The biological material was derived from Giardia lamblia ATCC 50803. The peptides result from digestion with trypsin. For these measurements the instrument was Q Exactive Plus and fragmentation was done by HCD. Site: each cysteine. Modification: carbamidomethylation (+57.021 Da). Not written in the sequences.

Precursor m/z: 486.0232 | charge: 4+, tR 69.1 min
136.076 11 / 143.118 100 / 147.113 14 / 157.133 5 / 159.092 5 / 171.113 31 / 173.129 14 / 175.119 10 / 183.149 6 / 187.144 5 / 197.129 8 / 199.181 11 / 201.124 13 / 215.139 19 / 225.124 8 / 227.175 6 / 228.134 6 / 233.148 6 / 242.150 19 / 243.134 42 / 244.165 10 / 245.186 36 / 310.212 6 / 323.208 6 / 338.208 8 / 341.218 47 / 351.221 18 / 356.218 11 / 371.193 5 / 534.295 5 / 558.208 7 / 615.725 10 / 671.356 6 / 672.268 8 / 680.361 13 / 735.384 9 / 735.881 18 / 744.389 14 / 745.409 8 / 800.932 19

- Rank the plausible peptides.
  AVGIIQEIDKEEFKPPK - secure

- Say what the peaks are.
  143.118 -> a_2, 341.218 -> b_4, 243.134 -> internal EI, 171.113 -> b_2, 242.150 -> internal IQ, 215.139 -> internal EI-CO, 800.932 -> b_14++, 735.881 -> y_12-NH3++, 147.113 -> y_1, 744.389 -> y_12++, 680.361 -> y_11++, 199.181 -> internal II-CO, 244.165 -> y_2, 735.384 -> y_12-H2O++, 225.124 -> internal EI-H2O, 227.175 -> internal II, 671.356 -> y_11-H2O++, 323.208 -> b_4-H2O, 228.134 -> b_3, 371.193 -> internal IQE, 534.295 -> b_14+++